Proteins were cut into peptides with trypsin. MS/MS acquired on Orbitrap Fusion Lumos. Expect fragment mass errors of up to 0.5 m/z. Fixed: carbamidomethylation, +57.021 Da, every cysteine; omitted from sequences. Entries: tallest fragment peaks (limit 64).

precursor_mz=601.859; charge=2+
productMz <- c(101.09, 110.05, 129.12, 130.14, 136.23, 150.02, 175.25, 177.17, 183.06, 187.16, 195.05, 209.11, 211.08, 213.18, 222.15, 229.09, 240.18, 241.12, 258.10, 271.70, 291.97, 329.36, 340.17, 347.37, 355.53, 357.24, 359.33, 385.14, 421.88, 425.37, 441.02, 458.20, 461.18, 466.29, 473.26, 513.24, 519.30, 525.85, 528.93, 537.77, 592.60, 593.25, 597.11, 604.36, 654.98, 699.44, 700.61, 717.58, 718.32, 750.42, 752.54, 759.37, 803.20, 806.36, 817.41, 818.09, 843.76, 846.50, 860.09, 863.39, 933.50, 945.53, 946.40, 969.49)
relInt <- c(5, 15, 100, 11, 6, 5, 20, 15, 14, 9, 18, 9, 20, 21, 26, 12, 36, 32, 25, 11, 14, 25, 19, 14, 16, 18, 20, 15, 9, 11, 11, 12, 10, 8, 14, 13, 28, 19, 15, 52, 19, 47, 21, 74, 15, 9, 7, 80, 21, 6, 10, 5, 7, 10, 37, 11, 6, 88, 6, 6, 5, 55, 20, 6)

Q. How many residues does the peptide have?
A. Residue count: 10.

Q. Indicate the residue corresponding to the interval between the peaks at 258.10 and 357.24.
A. A gap of 99.14 fits valine (V), residue mass 99.07.

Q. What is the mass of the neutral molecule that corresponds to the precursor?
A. 1201.703 Da, obtained as 2 × (m/z − 1.00728).

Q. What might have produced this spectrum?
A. KEVEITSLRK
Probability correct: 0.99

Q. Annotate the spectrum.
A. 604.36 (y5), 717.58 (y6), 359.33 (y6++), 846.50 (y7), 945.53 (y8), 473.26 (y8++), 537.77 (y9++), 258.10 (b2), 357.24 (b3), 129.12 (y1-H2O), 699.44 (y6-H2O), 240.18 (b2-H2O), 340.17 (b3-NH3), 101.09 (a1), 458.20 (a4), 759.37 (a7), 528.93 (b9++ or y9-H2O++), 593.25 (prec-H2O++), 946.40 (y8 isotope)

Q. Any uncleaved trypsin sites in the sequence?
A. The count is 2, after K1 and R9.

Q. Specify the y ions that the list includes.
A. y5, y6, y7, y8 and y9.